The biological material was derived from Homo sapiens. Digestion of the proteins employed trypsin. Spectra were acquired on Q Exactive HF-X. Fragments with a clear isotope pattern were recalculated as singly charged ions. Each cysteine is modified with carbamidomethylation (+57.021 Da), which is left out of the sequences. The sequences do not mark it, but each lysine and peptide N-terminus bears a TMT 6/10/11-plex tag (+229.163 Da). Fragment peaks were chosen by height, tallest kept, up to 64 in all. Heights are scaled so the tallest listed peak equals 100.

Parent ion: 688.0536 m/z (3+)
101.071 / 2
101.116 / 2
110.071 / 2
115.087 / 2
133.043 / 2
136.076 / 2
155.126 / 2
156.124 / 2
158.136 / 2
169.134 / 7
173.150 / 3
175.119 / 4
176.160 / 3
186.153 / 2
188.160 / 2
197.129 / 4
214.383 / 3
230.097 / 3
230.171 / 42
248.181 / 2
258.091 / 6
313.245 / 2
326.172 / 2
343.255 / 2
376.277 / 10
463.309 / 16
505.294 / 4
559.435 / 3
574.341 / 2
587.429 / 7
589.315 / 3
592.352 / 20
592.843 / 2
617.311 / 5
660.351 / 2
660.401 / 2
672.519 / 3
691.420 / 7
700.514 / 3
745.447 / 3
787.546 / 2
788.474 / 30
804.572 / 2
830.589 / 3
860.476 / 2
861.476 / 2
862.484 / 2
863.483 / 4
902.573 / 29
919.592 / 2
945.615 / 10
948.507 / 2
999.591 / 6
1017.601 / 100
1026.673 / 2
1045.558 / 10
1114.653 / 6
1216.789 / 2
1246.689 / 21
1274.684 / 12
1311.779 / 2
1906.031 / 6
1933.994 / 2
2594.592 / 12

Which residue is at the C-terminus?
That is lysine (K).

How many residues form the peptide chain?
Residues: 12.

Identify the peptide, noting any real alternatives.
KLSDDPCPVESK
Posterior probability: 0.99

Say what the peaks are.
m/z 133.043: Imm-C(cam)
m/z 169.134: int. PV-CO
m/z 197.129: int. PV
m/z 230.097: int. PC-CO
m/z 230.171: cleaved tag
m/z 258.091: int. PC
m/z 326.172: int. PVE
m/z 376.277: y1
m/z 463.309: y2
m/z 559.435: a1
m/z 574.341: y3-H2O
m/z 587.429: b1
m/z 592.352: y3
m/z 672.519: a2
m/z 691.420: y4
m/z 700.514: b2
m/z 787.546: b3
m/z 788.474: y5
m/z 902.573: b4
m/z 948.507: y6
m/z 999.591: b5-H2O
m/z 1017.601: b5
m/z 1045.558: y7
m/z 1114.653: b6
m/z 1246.689: a7
m/z 1274.684: b7

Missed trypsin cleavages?
1, located after K1.

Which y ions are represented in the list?
y1, y2, y3, y4, y5, y6 and y7.